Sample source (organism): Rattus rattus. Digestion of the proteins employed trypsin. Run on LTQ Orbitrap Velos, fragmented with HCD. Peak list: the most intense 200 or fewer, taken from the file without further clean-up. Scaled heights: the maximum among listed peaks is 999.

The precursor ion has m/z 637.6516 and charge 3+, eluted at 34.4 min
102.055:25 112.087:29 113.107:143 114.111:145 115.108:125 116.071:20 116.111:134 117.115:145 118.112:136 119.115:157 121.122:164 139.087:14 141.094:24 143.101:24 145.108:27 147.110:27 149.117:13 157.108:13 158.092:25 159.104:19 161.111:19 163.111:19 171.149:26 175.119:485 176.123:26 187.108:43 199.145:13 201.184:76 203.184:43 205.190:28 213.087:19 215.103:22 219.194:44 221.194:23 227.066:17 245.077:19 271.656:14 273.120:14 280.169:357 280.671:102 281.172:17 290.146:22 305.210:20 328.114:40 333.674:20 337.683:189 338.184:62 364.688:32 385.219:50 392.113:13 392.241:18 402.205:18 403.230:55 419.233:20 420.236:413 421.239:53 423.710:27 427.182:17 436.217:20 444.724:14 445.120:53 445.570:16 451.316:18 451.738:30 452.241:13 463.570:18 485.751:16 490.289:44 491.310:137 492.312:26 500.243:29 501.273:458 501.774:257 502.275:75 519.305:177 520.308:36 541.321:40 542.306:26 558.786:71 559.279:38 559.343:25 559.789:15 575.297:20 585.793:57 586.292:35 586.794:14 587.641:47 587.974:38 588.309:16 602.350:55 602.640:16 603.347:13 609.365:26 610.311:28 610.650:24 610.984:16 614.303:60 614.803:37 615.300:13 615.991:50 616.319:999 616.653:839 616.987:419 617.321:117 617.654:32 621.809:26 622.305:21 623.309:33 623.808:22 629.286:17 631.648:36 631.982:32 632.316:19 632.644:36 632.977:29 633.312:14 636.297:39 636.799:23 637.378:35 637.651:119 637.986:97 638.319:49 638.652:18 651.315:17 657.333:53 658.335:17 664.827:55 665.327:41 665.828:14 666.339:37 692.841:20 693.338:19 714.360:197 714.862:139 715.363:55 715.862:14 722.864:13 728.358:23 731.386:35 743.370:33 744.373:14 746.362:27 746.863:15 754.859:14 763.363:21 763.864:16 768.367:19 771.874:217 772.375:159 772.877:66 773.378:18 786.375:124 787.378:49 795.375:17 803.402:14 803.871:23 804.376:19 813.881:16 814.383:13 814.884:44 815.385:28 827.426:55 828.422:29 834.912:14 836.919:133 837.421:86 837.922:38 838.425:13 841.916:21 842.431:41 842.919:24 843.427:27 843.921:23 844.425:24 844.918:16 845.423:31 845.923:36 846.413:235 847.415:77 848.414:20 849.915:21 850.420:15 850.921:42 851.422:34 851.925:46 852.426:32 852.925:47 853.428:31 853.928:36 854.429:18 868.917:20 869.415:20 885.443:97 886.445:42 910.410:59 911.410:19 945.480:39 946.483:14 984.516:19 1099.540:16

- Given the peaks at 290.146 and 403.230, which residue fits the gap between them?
  Gap of 113.084 observed, consistent with residue mass 113.084 for leucine or isoleucine (L/I).

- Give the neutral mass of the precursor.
  1909.933 Da, from (m/z − 1.00728) × 3.

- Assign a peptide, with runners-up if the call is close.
  (+304.21)-DVM(+15.99)EDVVEDRLDR (99%)

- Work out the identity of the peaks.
  102.055 (imm. E) | 112.087 (imm. R-NH3) | 113.107 (tag reporter) | 114.111 (tag reporter) | 115.108 (tag reporter) | 116.111 (tag reporter) | 117.115 (tag reporter) | 118.112 (tag reporter) | 119.115 (tag reporter) | 121.122 (tag reporter) | 157.108 (y1-H2O) | 158.092 (y1-NH3) | 171.149 (internal VV-CO) | 175.119 (y1) | 176.123 (y1 iso1) | 187.108 (internal DV-CO) | 199.145 (internal VV) | 215.103 (internal DV) | 227.066 (internal ED-H2O) | 245.077 (internal ED) | 271.656 (y4-NH3^2+) | 273.120 (y2-NH3) | 280.169 (y4^2+) | 280.671 (y4^2+ iso1) | 281.172 (y4^2+ iso2) | 290.146 (y2) | 305.210 (intact tag) | 337.683 (y5^2+) | 338.184 (y5^2+ iso1) | 385.219 (y3-H2O) | 392.113 (internal M(+15.99)ED) | 392.241 (a1) | 402.205 (y6^2+) | 403.230 (y3) | 420.236 (b1) | 421.239 (b1 iso1) | 451.738 (y7^2+) | 452.241 (y7^2+ iso1) | 491.310 (a2) | 492.312 (a2 iso1) | 500.243 (internal VEDR) | 501.273 (y8^2+) | 501.774 (y8^2+ iso1) | 502.275 (y8^2+ iso2) | 519.305 (b2) | 520.308 (b2 iso1) | 541.321 (y4-H2O) | 542.306 (y4-NH3) | 558.786 (y9^2+) | 559.279 (y9^2+ iso1) | 559.789 (y9^2+ iso2) | 602.350 (b3-CH4SO) | 603.347 (b3-CH4SO iso1) | 614.303 (y10-H2O^2+) | 614.803 (y10-H2O^2+ iso1) | 615.300 (y10-H2O^2+ iso2) | 616.319 (p-CH4SO^3+) | 616.653 (p-CH4SO^3+ iso1) | 616.987 (p-CH4SO^3+ iso2) | 617.321 (p-CH4SO^3+ iso3) | 623.309 (y10^2+) | 623.808 (y10^2+ iso1) | 631.648 (p-H2O^3+) | 631.982 (p-H2O^3+ iso1) | 632.316 (p-H2O^3+ iso2) | 632.644 (p-H2O^3+ iso3) | 637.651 (p^3+) | 637.986 (p^3+ iso1) | 638.319 (p^3+ iso2) | 638.652 (p^3+ iso3) | 657.333 (y5-NH3) | 658.335 (y5-NH3 iso1) | 666.339 (b3) | 714.360 (y12-CH4SO^2+) | 714.862 (y12-CH4SO^2+ iso1) | 715.363 (y12-CH4SO^2+ iso2) | 715.862 (y12-CH4SO^2+ iso3) | 731.386 (b4-CH4SO) | 746.362 (y12^2+) | 746.863 (y12^2+ iso1) | 754.859 (b10^2+) | 786.375 (y6-NH3) | 787.378 (y6-NH3 iso1) | 795.375 (b4) | 803.402 (y6) | 846.413 (b5-CH4SO) | 847.415 (b5-CH4SO iso1) | 848.414 (b5-CH4SO iso2) | 868.917 (b12^2+) | 869.415 (b12^2+ iso1) | 885.443 (y7-NH3) | 886.445 (y7-NH3 iso1) | 910.410 (b5) | 911.410 (b5 iso1) | 945.480 (b6-CH4SO) | 946.483 (b6-CH4SO iso1) | 984.516 (y8-NH3) | 1099.540 (y9-NH3)

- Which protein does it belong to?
  Syntaxin-binding protein 2 (Stxbp2, Q62753, Rattus norvegicus), residues 481 to 493.

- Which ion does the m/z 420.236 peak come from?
  The signal at m/z 420.236 corresponds to b1, namely the first residue (D), charge 1+.

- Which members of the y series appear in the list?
  y1, y2, y3, y4, y5, y6, y7, y8, y9, y10 and y12.